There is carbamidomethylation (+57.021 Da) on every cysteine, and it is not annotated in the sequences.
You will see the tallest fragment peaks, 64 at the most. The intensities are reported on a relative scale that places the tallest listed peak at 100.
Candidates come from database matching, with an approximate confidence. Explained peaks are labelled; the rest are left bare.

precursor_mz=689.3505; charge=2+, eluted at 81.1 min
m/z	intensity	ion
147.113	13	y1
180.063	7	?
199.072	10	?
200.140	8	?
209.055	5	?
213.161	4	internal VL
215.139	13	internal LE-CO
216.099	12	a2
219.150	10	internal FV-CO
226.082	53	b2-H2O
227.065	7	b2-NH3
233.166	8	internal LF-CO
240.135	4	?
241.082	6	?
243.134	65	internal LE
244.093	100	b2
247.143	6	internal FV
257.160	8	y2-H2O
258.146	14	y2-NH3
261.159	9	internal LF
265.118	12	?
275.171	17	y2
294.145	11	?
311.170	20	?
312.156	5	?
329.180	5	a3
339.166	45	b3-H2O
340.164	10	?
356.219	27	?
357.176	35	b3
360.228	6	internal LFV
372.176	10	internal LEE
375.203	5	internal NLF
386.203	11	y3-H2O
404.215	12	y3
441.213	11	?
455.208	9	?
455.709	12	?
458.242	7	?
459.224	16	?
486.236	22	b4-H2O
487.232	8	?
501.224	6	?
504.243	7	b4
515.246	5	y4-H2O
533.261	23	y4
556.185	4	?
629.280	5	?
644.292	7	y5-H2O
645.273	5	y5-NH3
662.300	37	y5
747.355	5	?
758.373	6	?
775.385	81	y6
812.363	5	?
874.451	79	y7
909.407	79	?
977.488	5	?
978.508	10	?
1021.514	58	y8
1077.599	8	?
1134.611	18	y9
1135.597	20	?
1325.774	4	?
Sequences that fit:
1) ENLFVLEEEQK [secure, 99%]
Elemental formula: C61H96N14O22 | Calculated mass: 1376.6824 Da | Mass error: +3.0 ppm | Share of listed intensity explained: 70% | Protein: Formimidoyltransferase-cyclodeaminase (RvY_10515-1, A0A1D1VKS3) | Neutral mass: 1376.686 Da

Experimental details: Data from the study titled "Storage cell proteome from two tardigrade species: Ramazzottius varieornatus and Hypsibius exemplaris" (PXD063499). Organisms in this study: Ramazzottius varieornatus and Hypsibius exemplaris. Sample details: material: storage cells; treatment: starved 48 h. Digestion was done with trypsin. Note that the data were acquired on Orbitrap Exploris 480 with HCD fragmentation.